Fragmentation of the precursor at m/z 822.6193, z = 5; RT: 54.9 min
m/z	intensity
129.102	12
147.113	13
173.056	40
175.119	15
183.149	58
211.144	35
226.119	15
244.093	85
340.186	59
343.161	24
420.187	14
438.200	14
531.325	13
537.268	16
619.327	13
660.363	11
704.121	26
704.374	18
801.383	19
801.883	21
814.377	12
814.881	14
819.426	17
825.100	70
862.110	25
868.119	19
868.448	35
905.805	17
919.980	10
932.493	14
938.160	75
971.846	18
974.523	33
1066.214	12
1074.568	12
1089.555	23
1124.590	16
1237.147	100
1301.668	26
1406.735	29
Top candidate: DGAVNGPSVVGDQTPIEPQTSIERLTETKDGSGLEEKVR
Estimated probability: 0.90
Modifications: none
Calculated mass: 4108.0560 Da
Precursor mass error: +1.0 ppm
Matched intensity: 74%
Bond coverage: 14 of 38
Protein match: Nuclear autoantigenic sperm protein (NASP, P49321)
Observed mass: 4108.060 Da
Peak labels: 173.056 = b2, 175.119 = y1, 183.149 = int PI-28, 211.144 = int PI, 226.119 = int PQ, 244.093 = b3, 340.186 = int PIE, 343.161 = b4, 531.325 = y4, 660.363 = y5, 825.100 = y22^3+, 868.119 = y23^3+, 868.448 = y23^3+ M+1, 905.805 = y24^3+, 938.160 = y25^3+, 971.846 = y26^3+, 974.523 = y9, 1089.555 = y10, 1124.590 = y20^2+, 1237.147 = y22^2+, 1301.668 = y23^2+, 1406.735 = y25^2+

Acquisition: Material from Homo sapiens was analysed. Sample details: clinical group: histologically normal; time: fetal; material: ovary; extract: basic reversed-phase peptide fractionation; method: basic reversed-phase fractionation, LTQ Orbitrap Elite; fraction: 04. Digestion enzyme: trypsin. Precursors were fragmented using HCD.